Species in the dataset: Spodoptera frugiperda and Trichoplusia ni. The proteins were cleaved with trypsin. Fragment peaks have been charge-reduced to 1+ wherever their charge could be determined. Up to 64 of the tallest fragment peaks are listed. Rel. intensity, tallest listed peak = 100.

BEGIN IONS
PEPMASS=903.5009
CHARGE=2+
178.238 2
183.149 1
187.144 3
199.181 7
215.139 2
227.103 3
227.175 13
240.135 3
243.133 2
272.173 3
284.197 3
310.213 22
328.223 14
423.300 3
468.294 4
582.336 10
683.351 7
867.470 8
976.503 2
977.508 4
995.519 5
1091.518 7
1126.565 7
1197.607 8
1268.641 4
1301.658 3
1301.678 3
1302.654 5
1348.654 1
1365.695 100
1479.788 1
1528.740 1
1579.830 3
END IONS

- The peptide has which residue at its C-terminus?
  Arginine, symbol R.

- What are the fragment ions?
  y13 1365.70
b3-H2O 310.21
b3 328.22
b2 227.18
y5 582.34
y8 867.47
y11 1197.61
y10 1126.57
y13 2+ 683.35
a2 199.18
y9 995.52
y12 1268.64
y4 468.29
y15 1579.83
y2 272.17
int PAA 240.14
b4-H2O 423.30
int IT-CO 187.14
int IT 215.14

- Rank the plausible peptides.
  IITIPAAMQGLDNPVPR
Probability correct: 0.99

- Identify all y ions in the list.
  y2, y4, y5, y8, y9, y10, y11, y12, y13 and y15.

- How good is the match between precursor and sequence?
  The calculated m/z comes out at 903.5007, for an error of +0.2 ppm.